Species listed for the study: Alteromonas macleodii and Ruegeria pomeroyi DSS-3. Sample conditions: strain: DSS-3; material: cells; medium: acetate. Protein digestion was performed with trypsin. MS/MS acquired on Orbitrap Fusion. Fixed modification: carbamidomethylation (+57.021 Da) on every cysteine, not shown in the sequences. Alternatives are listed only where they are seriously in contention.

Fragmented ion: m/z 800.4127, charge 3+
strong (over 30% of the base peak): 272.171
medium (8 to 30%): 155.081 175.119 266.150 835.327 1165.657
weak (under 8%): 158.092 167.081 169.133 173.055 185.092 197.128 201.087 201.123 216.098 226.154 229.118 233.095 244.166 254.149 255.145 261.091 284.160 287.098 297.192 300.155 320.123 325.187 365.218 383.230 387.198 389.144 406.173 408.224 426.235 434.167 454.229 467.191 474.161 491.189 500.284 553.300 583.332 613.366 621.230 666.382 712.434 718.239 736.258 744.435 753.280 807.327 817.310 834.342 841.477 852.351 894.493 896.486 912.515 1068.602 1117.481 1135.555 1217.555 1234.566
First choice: DGNFGFDVPVSVPGVAEVLLDPR
Chance of being right: 0.99
Mods: none
Mass error: -0.3 ppm
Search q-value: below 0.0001
Source protein: Phosphoenolpyruvate carboxykinase (ATP) (pckA, Q5LVJ2)
Organism: Ruegeria pomeroyi
Precursor neutral mass: 2398.216 Da
What each peak is: PG internal = 155.08, y1-NH3 = 158.09, VP-CO internal = 169.13, b2 = 173.06, y1 = 175.12, VP internal = 197.13, AE internal = 201.09, EV-CO internal = 201.12, EV internal = 229.12, VPG internal = 254.15, y2-NH3 = 255.15, PVS-H2O internal = 266.15, y2 = 272.17, PVS internal = 284.16, b3 = 287.10, VAE internal = 300.16, GFD internal = 320.12, PGVA internal = 325.19, VPVS internal = 383.23, y3 = 387.20, a4 = 406.17, b4 = 434.17, PGVAE internal = 454.23, FGFD internal = 467.19, b5-NH3 = 474.16, b5 = 491.19, y4 = 500.28, PGVAEV internal = 553.30, y11²⁺ = 583.33, y5 = 613.37, b6-NH3 = 621.23, y6 = 712.43, b7-NH3 = 736.26, b7 = 753.28, b8-H2O = 834.34, b8-NH3 = 835.33, y7 = 841.48, b8 = 852.35, y8 = 912.52, y10 = 1068.60, y11 = 1165.66, b12-NH3 = 1217.56, b12 = 1234.57